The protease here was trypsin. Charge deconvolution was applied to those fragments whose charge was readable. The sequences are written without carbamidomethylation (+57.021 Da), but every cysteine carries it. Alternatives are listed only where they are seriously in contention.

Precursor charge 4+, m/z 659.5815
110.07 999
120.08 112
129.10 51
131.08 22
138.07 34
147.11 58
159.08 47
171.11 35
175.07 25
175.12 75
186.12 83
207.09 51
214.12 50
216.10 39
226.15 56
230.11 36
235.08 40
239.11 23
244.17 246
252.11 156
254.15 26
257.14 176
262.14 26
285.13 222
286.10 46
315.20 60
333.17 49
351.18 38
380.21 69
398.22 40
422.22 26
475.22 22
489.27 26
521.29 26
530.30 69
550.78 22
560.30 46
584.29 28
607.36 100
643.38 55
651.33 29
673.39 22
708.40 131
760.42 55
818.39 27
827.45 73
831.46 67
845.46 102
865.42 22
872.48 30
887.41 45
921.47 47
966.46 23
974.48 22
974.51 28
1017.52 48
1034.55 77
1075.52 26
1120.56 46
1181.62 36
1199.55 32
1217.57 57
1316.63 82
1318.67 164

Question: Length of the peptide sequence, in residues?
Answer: 23 amino acid residues.

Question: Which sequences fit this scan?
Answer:
1. HNVAVTQDHTNVPTFEHTGYVLR (prob. 99%)

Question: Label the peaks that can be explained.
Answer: 110.07 imm. H, 252.11 b2+, 708.40 y6+, 120.08 imm. F, 845.46 y7+, 607.36 y5+, 186.12 internal NV-CO, 1316.63 b12+, 175.12 y1+, 827.45 y7-H2O+, 1217.57 b11+, 214.12 internal NV, 333.17 b3-H2O+, 159.08 internal TG, 887.41 b16-NH3++, 235.08 b2-NH3+, 216.10 internal TN, 351.18 b3+, 230.11 internal TQ, 171.11 internal VA, 1199.55 b11-H2O+, 651.33 y11-H2O++, 974.51 y8+, 521.29 b5+, 422.22 b4+, 239.11 internal HT, 865.42 b8+, 475.22 internal PTFE, 131.08 internal TG-CO

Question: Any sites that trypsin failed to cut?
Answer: The peptide contains none.